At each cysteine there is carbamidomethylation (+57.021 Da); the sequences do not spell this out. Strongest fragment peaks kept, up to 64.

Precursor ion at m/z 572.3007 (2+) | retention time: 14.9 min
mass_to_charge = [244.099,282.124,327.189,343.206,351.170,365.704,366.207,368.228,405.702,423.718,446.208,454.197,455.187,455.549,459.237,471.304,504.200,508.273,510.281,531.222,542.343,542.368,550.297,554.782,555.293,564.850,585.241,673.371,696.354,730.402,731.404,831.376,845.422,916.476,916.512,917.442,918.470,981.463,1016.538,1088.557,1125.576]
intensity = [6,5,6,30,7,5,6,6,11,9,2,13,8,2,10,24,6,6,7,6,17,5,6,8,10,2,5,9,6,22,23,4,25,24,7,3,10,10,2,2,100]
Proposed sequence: QVADGMAKPAR, probability 0.99
Mods: none; Elemental formula: C47H82N16O15S; Calculated mass: 1142.5866 Da; Error: +0.2 ppm; Bond coverage: 8 of 10; Protein: O-antigen membrane transport protein (CCNA_01224, A0A0H3C6T7); Taxon: Caulobacter vibrioides; Order not fixed by the main ion series: P9-R11
Assigned peaks:
343.206 y3
365.704 y7++
368.228 AKPA internal
454.197 b5-NH3
471.304 y4
508.273 y10++
542.343 y5
585.241 b6-NH3
673.371 y6
730.402 y7
845.422 y8
916.476 y9

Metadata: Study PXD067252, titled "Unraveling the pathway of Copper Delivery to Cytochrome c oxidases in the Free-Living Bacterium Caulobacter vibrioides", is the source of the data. The analysed material came from Caulobacter vibrioides NA1000. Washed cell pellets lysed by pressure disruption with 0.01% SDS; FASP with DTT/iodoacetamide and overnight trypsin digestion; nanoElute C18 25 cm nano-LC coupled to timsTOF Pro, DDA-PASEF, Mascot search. Experimental condition: strain: NA1000; material: whole cells. Digestion enzyme: trypsin. Tandem mass spectra were obtained on timsTOF Pro.